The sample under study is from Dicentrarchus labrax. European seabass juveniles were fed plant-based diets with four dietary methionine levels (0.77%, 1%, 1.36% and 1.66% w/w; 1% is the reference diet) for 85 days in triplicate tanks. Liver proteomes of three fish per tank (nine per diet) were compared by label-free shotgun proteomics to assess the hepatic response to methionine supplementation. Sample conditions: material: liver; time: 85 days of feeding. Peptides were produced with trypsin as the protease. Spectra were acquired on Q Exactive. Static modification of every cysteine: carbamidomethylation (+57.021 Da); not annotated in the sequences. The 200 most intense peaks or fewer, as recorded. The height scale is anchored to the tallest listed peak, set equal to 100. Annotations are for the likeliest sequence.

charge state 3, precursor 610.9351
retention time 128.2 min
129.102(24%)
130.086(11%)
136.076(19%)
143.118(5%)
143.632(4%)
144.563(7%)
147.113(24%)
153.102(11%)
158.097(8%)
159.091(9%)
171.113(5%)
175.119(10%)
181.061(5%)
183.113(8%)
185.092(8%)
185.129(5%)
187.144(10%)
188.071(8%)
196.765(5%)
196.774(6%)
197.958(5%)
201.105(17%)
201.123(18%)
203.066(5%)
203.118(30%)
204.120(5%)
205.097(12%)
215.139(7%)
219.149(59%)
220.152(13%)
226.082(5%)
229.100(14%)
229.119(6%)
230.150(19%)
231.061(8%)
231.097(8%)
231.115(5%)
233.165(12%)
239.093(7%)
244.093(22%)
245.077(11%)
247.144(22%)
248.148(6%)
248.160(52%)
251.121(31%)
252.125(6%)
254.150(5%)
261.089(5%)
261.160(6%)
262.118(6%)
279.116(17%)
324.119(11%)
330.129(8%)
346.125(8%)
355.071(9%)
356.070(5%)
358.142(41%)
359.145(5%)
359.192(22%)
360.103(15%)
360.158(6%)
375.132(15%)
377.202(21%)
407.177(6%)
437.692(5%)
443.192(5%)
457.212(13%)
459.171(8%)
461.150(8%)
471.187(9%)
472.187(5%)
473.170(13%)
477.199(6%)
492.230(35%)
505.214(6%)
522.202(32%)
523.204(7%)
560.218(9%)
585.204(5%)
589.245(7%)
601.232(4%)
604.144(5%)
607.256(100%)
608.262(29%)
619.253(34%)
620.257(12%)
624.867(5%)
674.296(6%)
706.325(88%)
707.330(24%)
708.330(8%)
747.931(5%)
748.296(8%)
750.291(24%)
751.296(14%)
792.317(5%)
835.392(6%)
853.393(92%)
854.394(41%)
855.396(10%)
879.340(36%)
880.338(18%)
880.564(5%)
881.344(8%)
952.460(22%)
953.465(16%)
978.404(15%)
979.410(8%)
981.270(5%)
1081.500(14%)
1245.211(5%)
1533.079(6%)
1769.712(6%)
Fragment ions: 147.11 y1, 248.16 y2, 377.20 y3, 492.23 y4, 607.26 y5, 706.33 y6, 853.39 y7, 952.46 y8, 1081.50 y9, 279.12 b2, 407.18 b3, 522.20 b4, 619.25 b5, 750.29 b6, 879.34 b7, 978.40 b8, 129.10 y1-H2O, 130.09 y1-NH3, 230.15 y2-H2O, 359.19 y3-H2O, 589.25 y5-H2O, 251.12 a2, 201.11 PM-CO internal, 201.12 EV-CO internal, 203.07 DD-CO internal, 219.15 VF-CO internal, 229.10 PM internal, 229.12 EV internal, 231.06 DD internal, 231.10 ET internal, 244.09 QD internal, 245.08 DE internal, 247.14 VF internal, 261.09 ME internal, 330.13 VDD internal, 346.13 DET internal, 358.14 PME internal, 360.10 DDE internal, 360.16 MEV internal, 375.13 MQD internal, 457.21 PMEV internal, 459.17 VDDE internal, 461.15 DDET internal, 472.19 MQDP internal, 473.17 DPME internal, 477.20 FVDD internal, 220.15 VF-CO internal M+1, 248.15 VF internal M+1, 252.13 a2 M+1, 359.15 PME internal M+1, 523.20 b4 M+1, 608.26 y5 M+1, 620.26 b5 M+1, 707.33 y6 M+1, 708.33 y6 M+2, 751.30 b6 M+1, 854.39 y7 M+1, 855.40 y7 M+2, 880.34 b7 M+1, 881.34 b7 M+2, 953.47 y8 M+1, 979.41 b8 M+1
First choice: FMQDPMEVFVDDETK
Match confidence: 0.99
Mods: none
Molecular formula: C80H119N17O28S2
Error: -0.9 ppm
Intensity explained: 78%
Cleavages seen: 13 of 14
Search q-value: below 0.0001
Observed mass: 1829.783 Da
Order taken from the database: F1-M2